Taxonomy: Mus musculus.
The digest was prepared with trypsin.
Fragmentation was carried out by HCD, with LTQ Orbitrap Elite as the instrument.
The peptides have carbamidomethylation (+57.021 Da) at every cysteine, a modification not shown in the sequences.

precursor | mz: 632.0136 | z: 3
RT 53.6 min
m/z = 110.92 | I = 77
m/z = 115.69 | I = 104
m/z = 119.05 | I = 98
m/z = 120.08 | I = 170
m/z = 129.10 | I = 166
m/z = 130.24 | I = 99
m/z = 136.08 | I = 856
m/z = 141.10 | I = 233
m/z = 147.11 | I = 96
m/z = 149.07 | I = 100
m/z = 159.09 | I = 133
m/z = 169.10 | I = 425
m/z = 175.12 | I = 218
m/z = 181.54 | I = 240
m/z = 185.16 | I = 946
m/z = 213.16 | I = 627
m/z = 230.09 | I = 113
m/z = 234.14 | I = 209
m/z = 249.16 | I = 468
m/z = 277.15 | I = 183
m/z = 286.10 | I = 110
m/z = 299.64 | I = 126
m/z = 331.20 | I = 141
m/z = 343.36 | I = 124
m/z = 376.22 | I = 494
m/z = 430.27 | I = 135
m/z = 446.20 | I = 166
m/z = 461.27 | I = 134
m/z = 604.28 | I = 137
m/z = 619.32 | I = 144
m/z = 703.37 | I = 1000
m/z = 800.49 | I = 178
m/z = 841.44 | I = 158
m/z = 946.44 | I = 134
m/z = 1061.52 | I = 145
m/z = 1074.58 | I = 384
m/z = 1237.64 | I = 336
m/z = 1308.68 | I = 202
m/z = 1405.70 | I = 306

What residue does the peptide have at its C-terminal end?
Residue: lysine (K).

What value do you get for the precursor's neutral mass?
1893.019 Da, calculated as (m/z − 1.00728) × 3.

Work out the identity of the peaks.
147.11,y_1
234.14,y_2
430.27,y_4
800.49,y_7
1074.58,y_9
1237.64,y_10
619.32,y_10++
1405.70,y_12
703.37,y_12++
841.44,y_14++
213.16,b_2
376.22,b_3
1308.68,b_11
129.10,y_1-H2O
185.16,a_2
141.10,PA-CO internal
169.10,PA internal
249.16,LY-CO internal
277.15,LY internal
136.08,Y immonium

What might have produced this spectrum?
VLYLPAYNCTLRPVSK (prob. 0.99)